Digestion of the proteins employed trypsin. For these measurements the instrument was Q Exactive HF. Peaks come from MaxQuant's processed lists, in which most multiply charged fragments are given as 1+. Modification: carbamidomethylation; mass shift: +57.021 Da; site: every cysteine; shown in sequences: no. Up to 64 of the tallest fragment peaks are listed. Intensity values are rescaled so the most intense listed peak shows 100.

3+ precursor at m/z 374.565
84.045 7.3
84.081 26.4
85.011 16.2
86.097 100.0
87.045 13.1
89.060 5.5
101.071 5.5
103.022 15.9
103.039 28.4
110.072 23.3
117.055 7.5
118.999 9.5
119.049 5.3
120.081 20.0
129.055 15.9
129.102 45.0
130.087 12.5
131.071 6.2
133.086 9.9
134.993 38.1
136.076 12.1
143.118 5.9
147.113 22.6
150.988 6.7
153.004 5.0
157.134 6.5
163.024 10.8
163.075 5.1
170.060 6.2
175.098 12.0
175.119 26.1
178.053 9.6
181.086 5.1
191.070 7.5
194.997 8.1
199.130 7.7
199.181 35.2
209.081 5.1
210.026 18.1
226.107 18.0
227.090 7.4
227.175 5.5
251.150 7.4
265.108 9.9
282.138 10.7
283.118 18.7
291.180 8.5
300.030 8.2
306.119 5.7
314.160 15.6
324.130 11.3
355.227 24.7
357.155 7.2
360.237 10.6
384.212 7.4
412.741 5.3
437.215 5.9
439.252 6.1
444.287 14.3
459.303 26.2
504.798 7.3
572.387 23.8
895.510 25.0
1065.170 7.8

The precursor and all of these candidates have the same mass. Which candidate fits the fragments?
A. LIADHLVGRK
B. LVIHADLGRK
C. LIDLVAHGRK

Candidate A. Counting the matched b and y ions gives 9 for A, 3 for B and 5 for C.

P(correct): 99%
Fragment matches:
mz,ion
84.08,imm K-NH3
86.10,imm L/I
110.07,imm H
129.10,y1-H2O
130.09,y1-NH3
147.11,y1
199.18,a2
227.18,b2
324.13,int ADH
355.23,y6^2+
360.24,y3
412.74,y7^2+
437.22,int IADH
439.25,y8-H2O^2+
459.30,y4
504.80,y9^2+
572.39,y5
895.51,y8